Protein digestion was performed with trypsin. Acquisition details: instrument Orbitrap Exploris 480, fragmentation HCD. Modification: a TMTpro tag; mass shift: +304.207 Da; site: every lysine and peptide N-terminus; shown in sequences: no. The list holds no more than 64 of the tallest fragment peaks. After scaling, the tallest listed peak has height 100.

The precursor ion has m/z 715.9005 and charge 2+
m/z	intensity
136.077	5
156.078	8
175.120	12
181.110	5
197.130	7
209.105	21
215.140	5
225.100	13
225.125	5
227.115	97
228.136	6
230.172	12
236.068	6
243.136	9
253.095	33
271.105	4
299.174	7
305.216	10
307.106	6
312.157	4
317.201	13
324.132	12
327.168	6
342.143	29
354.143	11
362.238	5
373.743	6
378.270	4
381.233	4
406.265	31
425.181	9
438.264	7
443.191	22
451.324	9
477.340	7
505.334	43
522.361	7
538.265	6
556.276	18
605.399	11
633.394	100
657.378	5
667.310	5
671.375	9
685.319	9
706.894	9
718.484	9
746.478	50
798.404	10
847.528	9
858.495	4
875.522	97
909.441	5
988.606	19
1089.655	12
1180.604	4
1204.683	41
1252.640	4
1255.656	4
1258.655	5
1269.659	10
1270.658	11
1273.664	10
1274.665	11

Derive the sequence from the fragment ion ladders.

The precursor at m/z 715.9005, charge 2+, has a neutral mass of 1429.786 Da.

y series, read from the C-terminus, beginning at water plus a proton (19.018):
y2 227.115: +208.097 = maybe A + H; order not shown
y3 342.143: +115.028 = D
y4 443.191: +101.048 = T
y5 556.276: +113.085 = L/I
y6 685.319: +129.043 = E
y7 798.404: +113.085 = L/I
Intact peptide (MH+) less the final y ion: 632.39 = a gap, not read here

The b series goes from the N-terminus, and its starting value is a proton (1.007):
b1 406.265: +405.258 = T with the terminal +304.21
b2 505.334: +99.069 = V
b3 633.394: +128.060 = Q
b4 746.478: +113.084 = L/I
b5 875.522: +129.044 = E
b6 988.606: +113.084 = L/I
b7 1089.655: +101.049 = T
b8 1204.683: +115.028 = D
MH+ less water exceeds the last b ion by 208.10, corresponding to maybe A + H; order not shown

What the steps support is TVQLELTD[208.097]; they leave the rest open. L stands for leucine or isoleucine, which have the same mass.

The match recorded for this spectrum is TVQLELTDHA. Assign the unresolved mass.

Gap 208.097 -> HA (208.096)
Total: 1429.774 Da calculated, 1429.786 Da from the precursor.

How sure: 99%
Ions assigned: int(LT-H2O) 197.13 | y2-H2O 209.11 | int(LT) 215.14 | int(DH-CO) 225.10 | int(LE-H2O) 225.13 | y2 227.12 | int(VQ) 228.14 | int(LE) 243.14 | int(DH) 253.10 | intact tag 305.22 | y3-H2O 324.13 | y3 342.14 | int(TDH) 354.14 | a1 378.27 | b1 406.27 | y4-H2O 425.18 | y4 443.19 | a2 477.34 | b2 505.33 | y5-H2O 538.27 | y5 556.28 | a3 605.40 | b3 633.39 | y6-H2O 667.31 | b9^2 671.38 | y6 685.32 | precursor-H2O^2 706.89 | a4 718.48 | b4 746.48 | y7 798.40 | a5 847.53 | b5-NH3 858.50 | b5 875.52 | y8-NH3 909.44 | b6 988.61 | b7 1089.66 | b8 1204.68